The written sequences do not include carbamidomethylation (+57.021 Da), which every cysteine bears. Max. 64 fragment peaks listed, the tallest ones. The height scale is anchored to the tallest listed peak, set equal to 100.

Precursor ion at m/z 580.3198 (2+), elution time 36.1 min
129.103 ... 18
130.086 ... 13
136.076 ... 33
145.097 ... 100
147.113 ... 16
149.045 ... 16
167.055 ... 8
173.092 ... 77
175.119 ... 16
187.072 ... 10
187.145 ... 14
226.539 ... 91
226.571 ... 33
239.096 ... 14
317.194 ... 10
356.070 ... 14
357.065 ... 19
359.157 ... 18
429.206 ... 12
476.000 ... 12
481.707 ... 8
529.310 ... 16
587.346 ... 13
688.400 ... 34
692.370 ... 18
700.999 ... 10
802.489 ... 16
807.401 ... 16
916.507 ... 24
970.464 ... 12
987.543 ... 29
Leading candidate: TAADITNNVIK 0.99
Modifications: none
Elemental formula: C49H86N14O18
Calculated mass: 1158.6245 Da
Explained intensity: 49%
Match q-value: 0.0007
Protein match: Peptidase M24 domain-containing protein (FOMPIDRAFT_1023315, S8FTC9)
Protein positions: 25-35
Precursor neutral mass: 1158.625 Da
Order taken from the database: T1-A2, N7-I10
Peak annotations: y1-H2O 129.103 | y1-NH3 130.086 | a2 145.097 | y1 147.113 | b2 173.092 | internal-AD 187.072 | b4 359.157 | internal-TNNV 429.206 | y5 587.346 | y6 688.400 | y8 916.507 | y9 987.543

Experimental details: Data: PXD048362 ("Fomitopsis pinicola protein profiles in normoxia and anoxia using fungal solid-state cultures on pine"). Taxonomy: Fomitopsis pinicola. The proteins were cleaved with trypsin. The instrument was Orbitrap Exploris 480.